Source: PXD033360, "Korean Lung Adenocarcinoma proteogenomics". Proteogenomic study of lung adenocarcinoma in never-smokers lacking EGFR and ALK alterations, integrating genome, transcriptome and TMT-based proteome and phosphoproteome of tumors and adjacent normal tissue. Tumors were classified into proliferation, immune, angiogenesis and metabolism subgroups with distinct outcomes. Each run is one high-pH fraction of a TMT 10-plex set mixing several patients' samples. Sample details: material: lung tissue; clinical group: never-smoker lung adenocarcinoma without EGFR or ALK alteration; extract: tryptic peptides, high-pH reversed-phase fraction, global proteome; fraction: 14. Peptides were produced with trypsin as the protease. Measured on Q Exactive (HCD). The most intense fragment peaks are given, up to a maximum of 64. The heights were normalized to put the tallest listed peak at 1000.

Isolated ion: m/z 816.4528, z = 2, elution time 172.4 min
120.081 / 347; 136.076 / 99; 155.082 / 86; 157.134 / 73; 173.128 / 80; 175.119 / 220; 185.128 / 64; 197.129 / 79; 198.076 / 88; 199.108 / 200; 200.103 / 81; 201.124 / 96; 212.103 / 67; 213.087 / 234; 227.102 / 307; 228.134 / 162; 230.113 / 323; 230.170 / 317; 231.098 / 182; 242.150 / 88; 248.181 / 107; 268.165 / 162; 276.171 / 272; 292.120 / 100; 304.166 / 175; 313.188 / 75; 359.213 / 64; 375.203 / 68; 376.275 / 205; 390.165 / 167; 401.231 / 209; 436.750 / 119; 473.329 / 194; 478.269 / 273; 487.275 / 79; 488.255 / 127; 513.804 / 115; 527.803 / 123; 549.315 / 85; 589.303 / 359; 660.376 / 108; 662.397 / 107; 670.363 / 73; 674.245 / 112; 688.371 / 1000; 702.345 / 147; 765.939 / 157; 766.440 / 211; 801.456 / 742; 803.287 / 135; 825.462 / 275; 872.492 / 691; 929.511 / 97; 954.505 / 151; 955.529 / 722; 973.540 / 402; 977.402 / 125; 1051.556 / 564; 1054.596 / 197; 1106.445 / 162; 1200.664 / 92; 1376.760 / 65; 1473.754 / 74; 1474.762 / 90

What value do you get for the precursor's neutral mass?
The neutral mass is 1630.891 Da, from (m/z − 1.00728) × 2.

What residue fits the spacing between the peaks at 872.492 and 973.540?
Gap: 101.048 | Match: threonine (T) | Residue mass: 101.048

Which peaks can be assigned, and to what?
[(359.213, "b1"), (488.255, "b2"), (589.303, "b3"), (688.371, "b4"), (801.456, "b5"), (872.492, "b6"), (973.540, "b7"), (1200.664, "b9"), (230.113, "y2-H2O"), (231.098, "y2-NH3"), (670.363, "b4-H2O"), (955.529, "b7-H2O"), (1054.596, "b8-H2O"), (660.376, "a4"), (313.188, "int. QAL"), (230.170, "intact tag")]

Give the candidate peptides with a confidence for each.
1) [+229.1629]-EETVLATVQALQT (0.99)

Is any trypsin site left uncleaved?
Zero.

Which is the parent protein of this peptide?
Dolichyl-diphosphooligosaccharide--protein glycosyltransferase subunit 2 (RPN2, P04844), residues 155 to 167.

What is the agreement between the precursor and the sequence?
By calculation the m/z is 816.4563, which means an error of -4.3 ppm.

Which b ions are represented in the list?
b1, b2, b3, b4, b5, b6, b7 and b9.